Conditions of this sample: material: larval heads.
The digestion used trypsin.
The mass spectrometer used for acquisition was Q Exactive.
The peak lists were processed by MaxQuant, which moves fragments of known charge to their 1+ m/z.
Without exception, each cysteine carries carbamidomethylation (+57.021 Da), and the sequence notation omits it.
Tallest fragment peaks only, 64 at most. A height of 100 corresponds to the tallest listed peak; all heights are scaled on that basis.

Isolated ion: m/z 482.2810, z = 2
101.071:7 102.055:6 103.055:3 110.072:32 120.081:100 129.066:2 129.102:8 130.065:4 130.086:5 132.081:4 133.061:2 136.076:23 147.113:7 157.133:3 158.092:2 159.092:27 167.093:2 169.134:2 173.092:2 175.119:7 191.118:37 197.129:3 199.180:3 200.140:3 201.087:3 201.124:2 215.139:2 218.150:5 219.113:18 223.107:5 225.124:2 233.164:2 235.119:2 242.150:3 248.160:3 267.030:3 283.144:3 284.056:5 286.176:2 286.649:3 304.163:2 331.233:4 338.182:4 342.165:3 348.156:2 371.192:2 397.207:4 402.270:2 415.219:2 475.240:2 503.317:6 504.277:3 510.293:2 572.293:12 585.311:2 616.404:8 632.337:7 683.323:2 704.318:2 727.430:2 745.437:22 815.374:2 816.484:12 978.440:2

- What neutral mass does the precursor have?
  Applying (m/z − 1.00728) × 2 yields 962.547 Da.

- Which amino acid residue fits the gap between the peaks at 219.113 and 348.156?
  For a gap of 129.043, the match is glutamate (E), with residue mass 129.043.

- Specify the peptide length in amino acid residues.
  The peptide has 9 residues.

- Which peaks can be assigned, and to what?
  147.113 -> y1, 218.150 -> y2, 331.233 -> y3, 402.270 -> y4, 503.317 -> y5, 616.404 -> y6, 745.437 -> y7, 816.484 -> y8, 219.113 -> b2, 348.156 -> b3, 129.102 -> y1-H2O, 130.086 -> y1-NH3, 200.140 -> y2-H2O, 201.124 -> y2-NH3, 727.430 -> y7-H2O, 191.118 -> a2, 173.092 -> int. TA, 197.129 -> int. LT-H2O, 201.087 -> int. AE, 215.139 -> int. LT, 286.176 -> int. LTA, 415.219 -> int. AELT, 102.055 -> imm(E), 120.081 -> imm(F)

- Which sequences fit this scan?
  FAELTALAK
Posterior probability: 99%

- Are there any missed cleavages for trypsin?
  Missed cleavages: none.

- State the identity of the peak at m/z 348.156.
  The ion at m/z 348.156 is b3, corresponding to the first 3 residues (FAE), charge 1+.